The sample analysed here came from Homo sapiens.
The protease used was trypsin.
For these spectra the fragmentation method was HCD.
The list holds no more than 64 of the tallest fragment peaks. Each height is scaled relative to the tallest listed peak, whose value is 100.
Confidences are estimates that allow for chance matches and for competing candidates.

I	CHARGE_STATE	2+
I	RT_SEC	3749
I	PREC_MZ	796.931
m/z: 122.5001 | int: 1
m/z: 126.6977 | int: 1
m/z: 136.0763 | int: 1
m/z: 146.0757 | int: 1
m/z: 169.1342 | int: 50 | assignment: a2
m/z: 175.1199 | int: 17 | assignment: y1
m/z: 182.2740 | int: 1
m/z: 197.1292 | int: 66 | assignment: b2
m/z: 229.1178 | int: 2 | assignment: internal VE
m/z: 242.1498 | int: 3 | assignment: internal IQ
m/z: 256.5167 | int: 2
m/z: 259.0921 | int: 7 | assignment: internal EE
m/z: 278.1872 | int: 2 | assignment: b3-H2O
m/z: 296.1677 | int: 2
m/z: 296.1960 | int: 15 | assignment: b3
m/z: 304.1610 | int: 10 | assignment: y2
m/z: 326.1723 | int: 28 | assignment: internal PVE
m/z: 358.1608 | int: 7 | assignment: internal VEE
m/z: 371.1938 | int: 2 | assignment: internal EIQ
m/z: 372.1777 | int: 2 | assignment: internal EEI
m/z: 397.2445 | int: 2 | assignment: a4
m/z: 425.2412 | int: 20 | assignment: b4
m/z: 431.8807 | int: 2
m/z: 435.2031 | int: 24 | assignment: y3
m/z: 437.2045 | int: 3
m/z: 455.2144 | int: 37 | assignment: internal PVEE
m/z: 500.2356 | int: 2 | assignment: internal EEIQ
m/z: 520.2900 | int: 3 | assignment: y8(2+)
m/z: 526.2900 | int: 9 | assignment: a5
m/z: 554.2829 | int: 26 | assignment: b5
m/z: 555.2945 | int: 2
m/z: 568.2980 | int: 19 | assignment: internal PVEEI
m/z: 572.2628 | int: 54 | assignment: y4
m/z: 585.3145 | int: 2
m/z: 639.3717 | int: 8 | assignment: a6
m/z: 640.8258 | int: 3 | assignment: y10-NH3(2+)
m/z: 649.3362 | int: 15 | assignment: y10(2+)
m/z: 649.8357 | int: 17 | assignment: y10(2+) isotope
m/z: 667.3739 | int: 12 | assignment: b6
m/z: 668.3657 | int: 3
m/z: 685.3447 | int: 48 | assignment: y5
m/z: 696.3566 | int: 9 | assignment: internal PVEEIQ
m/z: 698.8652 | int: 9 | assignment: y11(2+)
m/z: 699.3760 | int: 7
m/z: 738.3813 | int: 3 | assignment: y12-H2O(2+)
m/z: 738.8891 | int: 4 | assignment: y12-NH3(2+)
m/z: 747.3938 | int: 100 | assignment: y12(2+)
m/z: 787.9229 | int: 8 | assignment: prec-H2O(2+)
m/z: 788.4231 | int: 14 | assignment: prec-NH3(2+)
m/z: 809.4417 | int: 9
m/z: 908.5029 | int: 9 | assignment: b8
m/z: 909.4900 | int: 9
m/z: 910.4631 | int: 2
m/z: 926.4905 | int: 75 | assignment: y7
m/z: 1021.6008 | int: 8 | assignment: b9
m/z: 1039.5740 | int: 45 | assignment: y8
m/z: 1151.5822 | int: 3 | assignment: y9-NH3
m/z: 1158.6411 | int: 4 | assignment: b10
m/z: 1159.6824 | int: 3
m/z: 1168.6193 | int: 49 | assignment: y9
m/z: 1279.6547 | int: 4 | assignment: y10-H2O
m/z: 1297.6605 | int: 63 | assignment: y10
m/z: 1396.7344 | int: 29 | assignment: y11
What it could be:
1. VPVEEIQIIHMER	99%
PTMs: none | Calculated mass: 1591.8392 Da | Matched intensity: 95% | Cleavages seen: 11 of 12 | Source protein: Protein DDI1 homolog 1 (DDI1, Q8WTU0) | Protein's organism: Homo sapiens | Neutral mass: 1591.847 Da | Residues whose order the peaks leave open: Q7-I8